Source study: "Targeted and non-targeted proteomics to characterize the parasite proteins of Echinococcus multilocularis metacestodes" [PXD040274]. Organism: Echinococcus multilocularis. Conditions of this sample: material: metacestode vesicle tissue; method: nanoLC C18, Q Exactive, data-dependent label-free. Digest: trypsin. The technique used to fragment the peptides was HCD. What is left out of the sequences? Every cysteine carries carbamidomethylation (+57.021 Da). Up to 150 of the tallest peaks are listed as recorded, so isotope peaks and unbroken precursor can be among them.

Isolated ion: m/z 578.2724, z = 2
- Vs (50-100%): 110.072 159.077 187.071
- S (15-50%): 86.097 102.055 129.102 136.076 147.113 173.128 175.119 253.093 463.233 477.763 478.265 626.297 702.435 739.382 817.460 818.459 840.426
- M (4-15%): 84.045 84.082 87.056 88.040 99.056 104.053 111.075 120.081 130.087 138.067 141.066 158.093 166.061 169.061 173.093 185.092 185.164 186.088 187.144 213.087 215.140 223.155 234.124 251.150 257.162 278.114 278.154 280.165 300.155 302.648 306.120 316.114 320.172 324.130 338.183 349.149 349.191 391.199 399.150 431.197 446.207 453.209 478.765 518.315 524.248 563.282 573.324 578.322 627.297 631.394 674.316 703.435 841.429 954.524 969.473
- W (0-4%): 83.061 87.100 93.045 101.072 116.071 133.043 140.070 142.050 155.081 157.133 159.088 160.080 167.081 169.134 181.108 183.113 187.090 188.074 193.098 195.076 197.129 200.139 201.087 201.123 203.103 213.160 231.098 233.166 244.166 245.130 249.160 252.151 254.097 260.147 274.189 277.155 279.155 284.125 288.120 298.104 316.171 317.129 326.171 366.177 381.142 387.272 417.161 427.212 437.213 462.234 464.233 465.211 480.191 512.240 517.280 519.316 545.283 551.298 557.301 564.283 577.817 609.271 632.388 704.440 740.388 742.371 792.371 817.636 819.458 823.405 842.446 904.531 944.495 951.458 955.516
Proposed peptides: {"DAETLYNAMK": 0.99}
Elemental formula: C49H78N12O18S
Monoisotopic mass: 1154.5278 Da
Mass error: +2.1 ppm
Backbone bonds with an ion: 8 of 9
Species: Echinococcus multilocularis
Precursor neutral mass: 1154.530 Da
Order taken from the database: D1-A2
Fragment assignments: y1 at 147.113; y2 at 278.154; y3 at 349.191; y4 at 463.233; y5 at 626.297; y6 at 739.382; y7 at 840.426; y8 at 969.473; b2 at 187.071; b3 at 316.114; b4 at 417.161; y1-18 at 129.102; y1-17 at 130.087; y4-17 at 446.207; y5-17 at 609.271; y7-17 at 823.405; y8-18 at 951.458; b2-18 at 169.061; b3-18 at 298.104; b4-18 at 399.150; b5-18 at 512.240; a1 at 88.040; a2 at 159.077; a3 at 288.120; int. NAM at 317.129; int. YNA at 349.149; int. LYN at 391.199; int. LYNA at 462.234; int. YNAM at 480.191; imm E-18 at 84.045; imm K-17 at 84.082; imm L/I at 86.097; imm N at 87.056; imm E at 102.055; imm M at 104.053; imm Y at 136.076; imm L/I M+1 at 87.100; a2 M+1 at 160.080; b2 M+1 at 188.074; y2 M+1 at 279.155; y4 M+1 at 464.233; y5 M+1 at 627.297; y6 M+1 at 740.388; y7 M+1 at 841.429
Another precursor seems to contribute: SLHDAIMIVR, charge 2, m/z 577.82; its peaks: y1 at 175.119; b2 at 201.123; y2 at 274.189; b3 at 338.183; y3 at 387.272; b4 at 453.209; y4 at 518.315; b5 at 524.248; y5 at 631.394; y6 at 702.435; y7 at 817.460; y8 at 954.524